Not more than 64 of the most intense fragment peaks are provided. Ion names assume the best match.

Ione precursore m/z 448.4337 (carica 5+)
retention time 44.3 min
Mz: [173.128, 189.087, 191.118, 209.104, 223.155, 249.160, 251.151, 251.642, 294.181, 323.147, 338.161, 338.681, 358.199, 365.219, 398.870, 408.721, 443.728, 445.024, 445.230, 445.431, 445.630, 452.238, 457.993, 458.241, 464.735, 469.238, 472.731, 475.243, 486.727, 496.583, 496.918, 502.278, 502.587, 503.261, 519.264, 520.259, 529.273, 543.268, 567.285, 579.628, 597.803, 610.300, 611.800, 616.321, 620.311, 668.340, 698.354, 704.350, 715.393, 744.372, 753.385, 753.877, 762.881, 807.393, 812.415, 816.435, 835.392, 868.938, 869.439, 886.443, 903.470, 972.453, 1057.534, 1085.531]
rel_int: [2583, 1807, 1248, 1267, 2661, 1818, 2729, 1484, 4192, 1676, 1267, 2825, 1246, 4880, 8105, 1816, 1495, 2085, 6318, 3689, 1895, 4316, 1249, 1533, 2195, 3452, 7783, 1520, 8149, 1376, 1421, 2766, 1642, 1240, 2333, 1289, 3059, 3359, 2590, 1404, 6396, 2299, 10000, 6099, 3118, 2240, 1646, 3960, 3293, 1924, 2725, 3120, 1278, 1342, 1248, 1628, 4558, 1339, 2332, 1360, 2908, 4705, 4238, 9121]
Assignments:
* 189.087 = internal ST
* 209.104 = internal HA
* 223.155 = internal HI-CO
* 251.151 = internal HI
* 251.642 = y4(2+)
* 294.181 = y2
* 323.147 = internal NHA
* 358.199 = y6(2+)
* 365.219 = y3
* 408.721 = y7(2+)
* 443.728 = y8-NH3(2+)
* 445.024 = prec-NH3(5+)
* 452.238 = y8(2+)
* 486.727 = b8(2+)
* 502.278 = y4
* 543.268 = b9(2+)
* 567.285 = b5
* 579.628 = b15(3+)
* 611.800 = b10(2+)
* 616.321 = y5
* 668.340 = b11(2+)
* 704.350 = b6
* 715.393 = y6
* 753.385 = b13-H2O(2+)
* 753.877 = b13-NH3(2+)
* 807.393 = a7
* 816.435 = y7
* 835.392 = b7
* 868.938 = b15(2+)
* 869.439 = b15(2+) isotope
* 886.443 = y8-NH3
* 903.470 = y8
* 972.453 = b8
* 1057.534 = a9
* 1085.531 = b9
Proposed peptide: (pyro)-QGLERHMHIHISTVNHAFK, very high, 99%
PTMs: cyclisation to pyroglutamate on the N-terminus
Theoretical neutral mass: 2237.1276 Da
Protein: PR domain zinc finger protein 2 (PRDM2, Q13029)
Protein's organism: Homo sapiens
Measured neutral mass: 2237.132 Da

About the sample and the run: The sample was sourced from Homo sapiens. Sample conditions: strain: U2OS; treatment: untreated; time: 0 h; extract: His10-SUMO-2 conjugate purification (denaturing). Proteins were digested with trypsin. The technique used to fragment the peptides was HCD.